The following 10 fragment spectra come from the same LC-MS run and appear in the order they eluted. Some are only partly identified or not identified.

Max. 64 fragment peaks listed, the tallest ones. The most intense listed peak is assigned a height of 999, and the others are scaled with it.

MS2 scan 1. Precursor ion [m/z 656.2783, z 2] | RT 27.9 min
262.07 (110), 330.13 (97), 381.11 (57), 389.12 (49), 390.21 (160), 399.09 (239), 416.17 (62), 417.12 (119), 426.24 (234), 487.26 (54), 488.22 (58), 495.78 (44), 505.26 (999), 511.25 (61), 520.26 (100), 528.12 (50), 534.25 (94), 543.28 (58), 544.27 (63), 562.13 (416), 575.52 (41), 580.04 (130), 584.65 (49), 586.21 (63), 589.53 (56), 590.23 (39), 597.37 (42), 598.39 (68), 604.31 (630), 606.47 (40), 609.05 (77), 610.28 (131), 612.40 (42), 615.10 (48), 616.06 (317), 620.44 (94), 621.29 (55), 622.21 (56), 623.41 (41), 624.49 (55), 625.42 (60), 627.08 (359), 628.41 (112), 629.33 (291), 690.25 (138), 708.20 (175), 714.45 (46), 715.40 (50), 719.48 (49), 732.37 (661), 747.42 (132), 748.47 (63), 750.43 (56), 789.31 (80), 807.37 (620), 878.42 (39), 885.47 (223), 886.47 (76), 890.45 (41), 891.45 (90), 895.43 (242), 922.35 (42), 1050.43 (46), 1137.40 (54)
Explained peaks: y4 at 505.26; y6 at 732.37; y5 at 604.31; b7 at 807.37; b5-H2O at 562.13; y7 at 895.43; b4-H2O at 399.09; b6 at 708.20; y3 at 390.21; b6-H2O at 690.25; b4 at 417.12; y2 at 262.07; y9^2+ at 520.26; b3 at 330.13; b7-H2O at 789.31; y5-H2O at 586.21; y4-NH3 at 488.22; y4-H2O at 487.26; b10 at 1137.40; y6-NH3 at 715.40; a4 at 389.12; y6-H2O at 714.45; b9 at 1050.43; b8 at 922.35; y7-NH3 at 878.42
Peptide candidates:
1) [Formyl]-DEGSYQVDQSR (confidence 90%)

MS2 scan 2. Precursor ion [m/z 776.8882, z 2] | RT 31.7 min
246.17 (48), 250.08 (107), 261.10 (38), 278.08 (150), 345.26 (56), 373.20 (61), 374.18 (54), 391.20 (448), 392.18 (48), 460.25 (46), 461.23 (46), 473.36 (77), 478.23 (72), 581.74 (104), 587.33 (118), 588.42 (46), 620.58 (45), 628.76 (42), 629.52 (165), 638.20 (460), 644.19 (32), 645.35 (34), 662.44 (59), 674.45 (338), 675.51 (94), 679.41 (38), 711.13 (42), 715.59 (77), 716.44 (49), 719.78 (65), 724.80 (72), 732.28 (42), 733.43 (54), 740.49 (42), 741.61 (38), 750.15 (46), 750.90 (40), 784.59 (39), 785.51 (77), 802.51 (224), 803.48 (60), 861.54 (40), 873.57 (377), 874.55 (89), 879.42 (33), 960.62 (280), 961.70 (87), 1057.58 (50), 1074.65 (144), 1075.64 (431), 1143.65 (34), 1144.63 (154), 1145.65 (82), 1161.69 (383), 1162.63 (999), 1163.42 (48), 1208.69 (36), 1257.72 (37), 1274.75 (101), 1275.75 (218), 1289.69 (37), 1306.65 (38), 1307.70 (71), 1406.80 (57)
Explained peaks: y12 at 1162.63; y13^2+ at 638.20; b3 at 391.20; y11 at 1075.64; y9 at 873.57; y7 at 674.45; y10 at 960.62; y8 at 802.51; y13 at 1275.75; y13-H2O^2+ at 629.52; y12-H2O at 1144.63; b2 at 278.08; y6 at 587.33; a2 at 250.08; y12^2+ at 581.74; y7 M+1 at 675.51; y9 M+1 at 874.55; y10 M+1 at 961.70; y8-NH3 at 785.51; y5 at 473.36; b4 at 478.23; b13 at 1307.70; b3-H2O at 373.20; y8 M+1 at 803.48; b6-H2O at 662.44; b14 at 1406.80; y3 at 345.26; b7-H2O at 733.43; y11-H2O at 1057.58; y2 at 246.17; b3 M+1 at 392.18; y6 M+1 at 588.42; b4-H2O at 460.25; b4-NH3 at 461.23; b8-H2O at 861.54; y8-H2O at 784.59; b2-NH3 at 261.10; y13-H2O at 1257.72; b13-H2O at 1289.69; b12 at 1208.69; b8 at 879.42
Peptide candidates:
1) NYISN[Deamidated]SAQSNGAVVK (confidence 55%)
2) NYISNSAQ[Deamidated]SNGAVVK (confidence 30%)
3) NYISNSAQSN[Deamidated]GAVVK (confidence 10%)
The doubt is over which residue is modified.

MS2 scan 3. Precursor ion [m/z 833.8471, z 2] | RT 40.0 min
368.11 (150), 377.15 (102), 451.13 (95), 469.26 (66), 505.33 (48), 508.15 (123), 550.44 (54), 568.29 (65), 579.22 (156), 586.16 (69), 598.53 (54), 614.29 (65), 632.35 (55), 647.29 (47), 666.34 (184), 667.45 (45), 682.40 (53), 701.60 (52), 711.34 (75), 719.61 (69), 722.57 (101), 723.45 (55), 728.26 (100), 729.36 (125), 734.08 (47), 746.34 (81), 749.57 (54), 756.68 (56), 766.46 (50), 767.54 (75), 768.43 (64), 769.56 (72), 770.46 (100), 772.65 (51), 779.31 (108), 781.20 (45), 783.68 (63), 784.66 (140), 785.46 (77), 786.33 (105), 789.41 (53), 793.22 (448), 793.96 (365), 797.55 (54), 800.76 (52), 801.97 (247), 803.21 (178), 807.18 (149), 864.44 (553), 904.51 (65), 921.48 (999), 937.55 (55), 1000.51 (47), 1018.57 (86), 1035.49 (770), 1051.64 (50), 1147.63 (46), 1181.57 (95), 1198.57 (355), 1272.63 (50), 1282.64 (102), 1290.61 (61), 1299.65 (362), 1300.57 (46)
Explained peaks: y9 at 921.48; y10 at 1035.49; y8 at 864.44; y12 at 1299.65; y11 at 1198.57; y6 at 666.34; y5 at 579.22; b3 at 368.11; b6-NH3 at 729.36; y4 at 508.15; b7-NH3 at 786.33; y12-NH3 at 1282.64; y3 at 377.15; b6-H2O at 728.26; b4-H2O at 451.13; y11-NH3 at 1181.57; y10-NH3 at 1018.57; b6 at 746.34; y7 at 767.54; b4 at 469.26; y9-NH3 at 904.51; b5-H2O at 614.29; b12 at 1290.61; b5 at 632.35; b12-H2O at 1272.63; y12 M+1 at 1300.57; y6 M+1 at 667.45
Peptide candidates:
1) M[Oxidation]GYTYNGPTSAMSS[Formyl]R (confidence 45%)
2) M[Oxidation]GYTYNGPTSAMS[Formyl]SR (confidence 45%)
The doubt is over which residue is modified.

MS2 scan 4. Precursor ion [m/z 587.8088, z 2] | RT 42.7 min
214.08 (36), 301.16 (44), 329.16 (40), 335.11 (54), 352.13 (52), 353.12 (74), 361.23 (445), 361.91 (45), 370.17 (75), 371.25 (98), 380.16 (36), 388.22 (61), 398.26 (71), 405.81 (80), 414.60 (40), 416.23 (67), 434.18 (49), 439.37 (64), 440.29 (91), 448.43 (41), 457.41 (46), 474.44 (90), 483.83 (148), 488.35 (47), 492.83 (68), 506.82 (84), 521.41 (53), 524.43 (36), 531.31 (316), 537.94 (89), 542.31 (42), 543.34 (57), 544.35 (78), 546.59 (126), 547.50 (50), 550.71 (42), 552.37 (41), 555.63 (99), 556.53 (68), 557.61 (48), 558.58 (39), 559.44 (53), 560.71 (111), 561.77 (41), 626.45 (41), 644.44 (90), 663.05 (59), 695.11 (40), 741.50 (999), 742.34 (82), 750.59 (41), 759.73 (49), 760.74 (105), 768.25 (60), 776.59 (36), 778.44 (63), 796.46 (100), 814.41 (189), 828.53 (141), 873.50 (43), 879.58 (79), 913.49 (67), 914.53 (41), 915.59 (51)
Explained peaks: y7 at 741.50; y3 at 361.23; y5 at 531.31; b9 at 814.41; y8 at 828.53; b9-H2O at 796.46; y7^2+ at 371.25; y4 at 474.44; y6 at 644.44; y7 M+1 at 742.34; y8-H2O^2+ at 405.81; b5-H2O at 416.23; y9 at 915.59; b5 at 434.18; a10 at 873.50; b4-H2O at 329.16
Peptide candidates:
1) GS[Formyl]SSSPLGISVR (confidence 30%)
2) GSS[Formyl]SSPLGISVR (confidence 25%)
3) [Formyl]-GSSSSPLGISVR (confidence 20%)
4) GSSS[Formyl]SPLGISVR (confidence 15%)
The doubt is over which residue is modified.

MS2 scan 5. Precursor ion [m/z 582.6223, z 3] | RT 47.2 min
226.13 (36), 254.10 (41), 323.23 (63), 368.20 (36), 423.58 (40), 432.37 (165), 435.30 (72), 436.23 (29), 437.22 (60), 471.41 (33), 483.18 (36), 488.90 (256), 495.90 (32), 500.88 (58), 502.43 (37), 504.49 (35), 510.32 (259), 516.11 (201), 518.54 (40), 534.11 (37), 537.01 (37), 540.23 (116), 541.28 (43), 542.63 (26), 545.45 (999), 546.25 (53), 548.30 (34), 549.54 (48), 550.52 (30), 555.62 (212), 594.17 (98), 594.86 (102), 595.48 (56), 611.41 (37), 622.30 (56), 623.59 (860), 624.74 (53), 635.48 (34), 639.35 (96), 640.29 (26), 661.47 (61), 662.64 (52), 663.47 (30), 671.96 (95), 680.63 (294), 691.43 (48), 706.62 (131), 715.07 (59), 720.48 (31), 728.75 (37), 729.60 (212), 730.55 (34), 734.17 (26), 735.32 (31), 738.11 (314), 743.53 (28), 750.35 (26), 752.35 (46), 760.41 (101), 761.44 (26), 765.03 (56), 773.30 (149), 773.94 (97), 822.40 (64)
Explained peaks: y9^2+ at 545.45; y11^2+ at 623.59; y13^2+ at 738.11; y12^2+ at 680.63; y8^2+ at 488.90; y14^3+ at 516.11; y7^2+ at 432.37; y14^2+ at 773.30; b6-H2O at 540.23; y10^2+ at 594.86; b7-H2O at 639.35; y6 at 735.32
Peptide candidates:
1) EAAS[Formyl]NGVLIQMEKGDR (confidence 85%)

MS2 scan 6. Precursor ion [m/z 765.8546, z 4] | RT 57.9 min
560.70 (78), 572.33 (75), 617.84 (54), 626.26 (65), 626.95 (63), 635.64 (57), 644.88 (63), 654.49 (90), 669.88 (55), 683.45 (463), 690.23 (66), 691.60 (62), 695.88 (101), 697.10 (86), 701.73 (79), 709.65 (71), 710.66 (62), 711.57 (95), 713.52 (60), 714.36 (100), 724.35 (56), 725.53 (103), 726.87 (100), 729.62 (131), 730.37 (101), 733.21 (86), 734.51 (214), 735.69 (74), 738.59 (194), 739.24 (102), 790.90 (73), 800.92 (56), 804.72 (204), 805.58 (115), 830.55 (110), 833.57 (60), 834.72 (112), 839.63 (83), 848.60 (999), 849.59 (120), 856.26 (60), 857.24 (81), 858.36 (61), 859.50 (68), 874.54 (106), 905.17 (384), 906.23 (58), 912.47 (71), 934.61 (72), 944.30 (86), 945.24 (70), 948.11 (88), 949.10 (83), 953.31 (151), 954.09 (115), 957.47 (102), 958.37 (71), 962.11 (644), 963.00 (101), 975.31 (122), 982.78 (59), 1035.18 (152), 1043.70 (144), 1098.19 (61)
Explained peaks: none
Peptide candidates: not identified

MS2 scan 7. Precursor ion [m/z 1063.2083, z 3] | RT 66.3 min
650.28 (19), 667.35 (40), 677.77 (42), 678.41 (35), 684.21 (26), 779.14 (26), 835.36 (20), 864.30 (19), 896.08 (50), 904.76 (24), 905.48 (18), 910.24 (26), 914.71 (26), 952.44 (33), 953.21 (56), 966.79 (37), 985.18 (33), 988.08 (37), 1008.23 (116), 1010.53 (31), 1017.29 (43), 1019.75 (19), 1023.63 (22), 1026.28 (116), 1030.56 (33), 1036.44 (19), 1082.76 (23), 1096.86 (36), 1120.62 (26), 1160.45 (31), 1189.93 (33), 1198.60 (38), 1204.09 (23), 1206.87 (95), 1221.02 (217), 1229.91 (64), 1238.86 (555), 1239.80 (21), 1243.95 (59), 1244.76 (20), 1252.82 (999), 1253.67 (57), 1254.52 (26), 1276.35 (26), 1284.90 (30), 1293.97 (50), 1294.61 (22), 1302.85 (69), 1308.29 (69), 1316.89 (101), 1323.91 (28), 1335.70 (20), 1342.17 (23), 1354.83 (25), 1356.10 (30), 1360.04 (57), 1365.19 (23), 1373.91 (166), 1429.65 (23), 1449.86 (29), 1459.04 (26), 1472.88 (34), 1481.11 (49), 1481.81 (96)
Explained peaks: none
Peptide candidates: unassigned

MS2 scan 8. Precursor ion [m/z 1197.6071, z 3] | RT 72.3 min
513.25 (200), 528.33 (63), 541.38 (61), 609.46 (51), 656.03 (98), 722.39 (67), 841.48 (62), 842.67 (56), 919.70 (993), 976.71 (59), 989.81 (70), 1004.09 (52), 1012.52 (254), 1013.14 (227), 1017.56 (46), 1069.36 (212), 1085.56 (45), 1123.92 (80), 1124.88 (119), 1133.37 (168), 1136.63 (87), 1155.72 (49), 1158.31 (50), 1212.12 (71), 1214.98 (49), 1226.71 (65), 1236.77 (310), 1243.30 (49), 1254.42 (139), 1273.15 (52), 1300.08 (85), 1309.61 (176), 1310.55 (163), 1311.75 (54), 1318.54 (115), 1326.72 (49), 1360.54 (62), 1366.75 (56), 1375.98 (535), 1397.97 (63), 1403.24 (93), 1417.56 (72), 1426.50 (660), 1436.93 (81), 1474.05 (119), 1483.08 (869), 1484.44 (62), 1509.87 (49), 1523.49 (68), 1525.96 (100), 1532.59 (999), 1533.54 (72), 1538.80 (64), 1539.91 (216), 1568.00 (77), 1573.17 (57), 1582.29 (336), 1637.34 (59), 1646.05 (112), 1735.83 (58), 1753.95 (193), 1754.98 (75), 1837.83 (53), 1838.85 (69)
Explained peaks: y28^2+ at 1532.59; y18^2+ at 919.70; y27^2+ or b28^2+ at 1483.08; y26^2+ at 1426.50; y25^2+ at 1375.98; y29^2+ at 1582.29; y19^2+ at 1012.52; b29^2+ at 1539.91; y20^2+ at 1069.36; y5 at 513.25; b16 at 1753.95; y21^2+ at 1133.37; y23^2+ at 1254.42; y24^2+ at 1318.54; y30^2+ at 1646.05; y13^2+ at 656.03; b15 at 1568.00; b16 M+1 at 1754.98; y18 M+1 at 1838.85; b8-H2O at 722.39; y15 at 1538.80; b6 at 528.33; b9 at 841.48; b16-H2O at 1735.83; y25-H2O^2+ at 1366.75; y18 at 1837.83; b13 at 1326.72; y11 at 1085.56
Peptide candidates:
1) TAGAQVVLTDQELQLWPSDLDKPS[Formyl]ASEGLPPGSR (confidence 20%)
2) TAGAQVVLTDQELQLWPSDLDKPSAS[Formyl]EGLPPGSR (confidence 15%)
The doubt is over which residue is modified.

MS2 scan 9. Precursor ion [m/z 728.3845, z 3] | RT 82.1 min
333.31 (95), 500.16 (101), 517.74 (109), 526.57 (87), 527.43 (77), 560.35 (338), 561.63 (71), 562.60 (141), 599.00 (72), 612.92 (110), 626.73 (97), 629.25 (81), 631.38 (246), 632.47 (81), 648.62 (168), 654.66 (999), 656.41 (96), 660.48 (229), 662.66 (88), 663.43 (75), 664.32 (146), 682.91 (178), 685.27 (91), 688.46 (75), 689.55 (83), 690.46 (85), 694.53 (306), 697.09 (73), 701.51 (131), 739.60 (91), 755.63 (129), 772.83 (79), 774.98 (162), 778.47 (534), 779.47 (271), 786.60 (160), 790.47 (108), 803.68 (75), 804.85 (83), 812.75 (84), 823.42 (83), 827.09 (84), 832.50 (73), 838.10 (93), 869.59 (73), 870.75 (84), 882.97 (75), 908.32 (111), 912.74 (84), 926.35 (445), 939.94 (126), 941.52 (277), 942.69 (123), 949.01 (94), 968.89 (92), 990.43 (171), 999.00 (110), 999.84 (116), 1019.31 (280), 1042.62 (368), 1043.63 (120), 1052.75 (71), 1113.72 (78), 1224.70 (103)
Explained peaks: y6 at 778.47; b18^2+ at 926.35; y8 or y19^2+ at 1042.62; y4 at 560.35; b14-H2O^2+ at 694.53; b19^2+ at 1019.31; y7 at 941.52; y6 M+1 at 779.47; y5 at 631.38; y7 M+1 at 942.69; y18^2+ at 999.00; b13-H2O^2+ at 612.92; b13-H2O at 1224.70; b7 at 656.41; y2 at 333.31; b16^2+ at 812.75; y5 M+1 at 632.47; y9 at 1113.72; b16-H2O^2+ at 803.68; y16-H2O^2+ at 882.97; b17^2+ at 869.59; y10-H2O^2+ at 599.00
Peptide candidates:
1) VSTID[Dehydrated]GTVITTATYFANLWK (confidence 25%)
2) VST[Dehydrated]IDGTVITTATYFANLWK (confidence 20%)
3) VSTIDGT[Dehydrated]VITTATYFANLWK (confidence 15%)
4) VSTIDGTVITT[Dehydrated]ATYFANLWK (confidence 10%)
The doubt is over which residue is modified.

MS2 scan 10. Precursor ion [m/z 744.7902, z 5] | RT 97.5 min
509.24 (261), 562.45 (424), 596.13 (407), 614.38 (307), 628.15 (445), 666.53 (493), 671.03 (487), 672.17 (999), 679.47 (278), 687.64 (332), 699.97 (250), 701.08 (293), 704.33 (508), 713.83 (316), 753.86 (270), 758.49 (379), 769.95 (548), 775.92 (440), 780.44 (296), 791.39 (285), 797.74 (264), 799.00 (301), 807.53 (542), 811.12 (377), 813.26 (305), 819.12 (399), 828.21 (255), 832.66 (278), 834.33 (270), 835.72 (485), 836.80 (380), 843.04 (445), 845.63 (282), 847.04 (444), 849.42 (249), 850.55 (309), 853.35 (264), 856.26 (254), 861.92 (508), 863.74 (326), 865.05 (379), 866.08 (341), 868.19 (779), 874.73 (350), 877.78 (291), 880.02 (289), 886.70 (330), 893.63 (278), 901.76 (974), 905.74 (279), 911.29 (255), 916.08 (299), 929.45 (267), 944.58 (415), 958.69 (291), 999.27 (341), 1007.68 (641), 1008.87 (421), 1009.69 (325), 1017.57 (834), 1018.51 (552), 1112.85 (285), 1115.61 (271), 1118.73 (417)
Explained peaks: y9 at 1017.57; b18^2+ at 1007.68; y9 M+1 at 1018.51; b14^2+ at 807.53; b6 at 666.53; b15^2+ at 843.04; y10 at 1118.73; b12^2+ at 701.08; y7 at 791.39; b20^2+ at 1112.85; b16^2+ at 893.63; y16^2+ at 911.29
Peptide candidates:
1) MKIHGVVAFKC[Carbamidomethyl]ENVATLDPITFETPESFISLPK with an M+1 precursor (confidence 40%)
2) MKIHGVVAFKC[Carbamidomethyl]EN[Deamidated]VATLDPITFETPESFISLPK (confidence 25%)
A deamidated peptide is hard to tell from a heavier isotope of the unmodified one.

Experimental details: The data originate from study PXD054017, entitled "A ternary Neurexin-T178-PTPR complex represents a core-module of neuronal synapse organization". Species in the dataset: Mus musculus and Rattus norvegicus. Digestion: trypsin. MS/MS fragmentation: CID. MS2 resolution: low (0.5 m/z tolerance).